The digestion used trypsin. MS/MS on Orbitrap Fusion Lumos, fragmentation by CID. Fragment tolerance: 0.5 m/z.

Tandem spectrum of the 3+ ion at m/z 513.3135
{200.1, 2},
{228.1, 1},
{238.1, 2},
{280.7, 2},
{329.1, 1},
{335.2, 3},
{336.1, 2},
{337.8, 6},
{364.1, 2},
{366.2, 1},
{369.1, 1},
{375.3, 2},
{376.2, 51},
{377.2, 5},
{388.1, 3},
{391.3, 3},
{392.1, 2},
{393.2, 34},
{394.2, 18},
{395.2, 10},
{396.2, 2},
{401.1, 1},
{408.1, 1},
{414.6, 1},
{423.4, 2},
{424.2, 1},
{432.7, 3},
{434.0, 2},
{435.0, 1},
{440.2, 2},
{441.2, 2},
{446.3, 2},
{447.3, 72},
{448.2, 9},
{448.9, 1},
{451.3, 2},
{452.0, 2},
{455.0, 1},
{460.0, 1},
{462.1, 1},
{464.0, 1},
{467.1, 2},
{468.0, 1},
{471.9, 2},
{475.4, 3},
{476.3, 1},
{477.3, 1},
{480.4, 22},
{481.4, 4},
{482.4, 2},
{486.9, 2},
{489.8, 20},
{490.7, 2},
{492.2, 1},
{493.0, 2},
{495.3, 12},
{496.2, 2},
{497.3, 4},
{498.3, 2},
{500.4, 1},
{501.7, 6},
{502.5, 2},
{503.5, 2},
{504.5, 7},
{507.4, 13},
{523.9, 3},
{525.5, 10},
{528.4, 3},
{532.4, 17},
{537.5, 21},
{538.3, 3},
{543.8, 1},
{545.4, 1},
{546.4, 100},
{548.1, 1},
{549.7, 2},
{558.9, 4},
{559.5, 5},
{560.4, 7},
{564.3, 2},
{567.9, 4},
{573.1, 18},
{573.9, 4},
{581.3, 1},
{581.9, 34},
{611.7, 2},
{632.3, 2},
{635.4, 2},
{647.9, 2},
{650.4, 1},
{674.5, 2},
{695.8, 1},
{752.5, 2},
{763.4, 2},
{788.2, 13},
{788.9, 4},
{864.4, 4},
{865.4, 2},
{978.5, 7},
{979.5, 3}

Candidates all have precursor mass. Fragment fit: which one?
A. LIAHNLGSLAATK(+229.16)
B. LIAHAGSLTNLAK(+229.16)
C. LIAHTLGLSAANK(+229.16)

B
b and y ions that find a matching peak: 9 for A, 16 for B and 7 for C.

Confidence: confident
Peak labels: 376.2 y1 | 377.2 y1 M+1 | 432.7 b9^2 | 447.3 y2 | 448.2 y2 M+1 | 489.8 b10^2 | 507.4 precursor-18^3 | 537.5 b11-18^2 | 546.4 b11^2 | 560.4 y3 | 573.1 b12-18^2 | 581.9 b12^2 | 632.3 b7-18 | 674.5 y4 | 864.4 b9 | 865.4 b9 M+1 | 978.5 b10 | 979.5 b10 M+1